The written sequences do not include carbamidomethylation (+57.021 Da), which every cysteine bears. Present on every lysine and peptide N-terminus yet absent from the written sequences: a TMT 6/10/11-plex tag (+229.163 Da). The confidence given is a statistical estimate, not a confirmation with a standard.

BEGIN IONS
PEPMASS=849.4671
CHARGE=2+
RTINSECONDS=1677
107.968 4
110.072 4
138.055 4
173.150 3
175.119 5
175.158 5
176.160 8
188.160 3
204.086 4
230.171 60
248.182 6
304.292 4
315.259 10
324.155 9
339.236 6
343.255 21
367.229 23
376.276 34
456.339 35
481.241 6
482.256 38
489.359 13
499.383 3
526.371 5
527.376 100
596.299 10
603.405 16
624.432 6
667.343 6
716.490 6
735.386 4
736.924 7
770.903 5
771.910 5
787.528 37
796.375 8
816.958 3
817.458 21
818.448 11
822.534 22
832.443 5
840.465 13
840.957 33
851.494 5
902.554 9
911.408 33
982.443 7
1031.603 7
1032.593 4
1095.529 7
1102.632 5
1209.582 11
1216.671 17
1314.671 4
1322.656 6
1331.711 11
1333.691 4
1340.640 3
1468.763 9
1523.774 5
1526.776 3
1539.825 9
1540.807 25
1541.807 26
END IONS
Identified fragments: 376.276 y1 | 489.359 y2 | 603.405 y3 | 716.490 y4 | 787.528 y5 | 902.554 y6 | 1031.603 y7 | 1102.632 y8 | 1216.671 y9 | 1331.711 y10 | 367.229 b1 | 482.256 b2 | 596.299 b3 | 667.343 b4 | 796.375 b5 | 911.408 b6 | 982.443 b7 | 1095.529 b8 | 1209.582 b9 | 1322.656 b10 | 1314.671 y10-NH3 | 339.236 a1 | 840.465 parent-H2O²⁺ | 840.957 parent-NH3²⁺ | 110.072 immonium H | 230.171 cleaved tag
Peptide candidates:
  HDNAEDALNLK, almost certain, 99%
PTMs: only the fixed ones | Calculated mass: 1696.9150 Da | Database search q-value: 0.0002 | Protein match: Leucine-rich PPR motif-containing protein, mitochondrial (Lrpprc, Q5SGE0)

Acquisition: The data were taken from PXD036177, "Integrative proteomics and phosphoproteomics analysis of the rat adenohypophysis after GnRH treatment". Derived from Rattus norvegicus. Sample details: material: adenohypophysis; multiplexed conditions: negative control and GnRH (gonadorelin) treated. Enzymatic digestion was performed using trypsin. The spectra come from Q Exactive HF, and fragmentation was by HCD.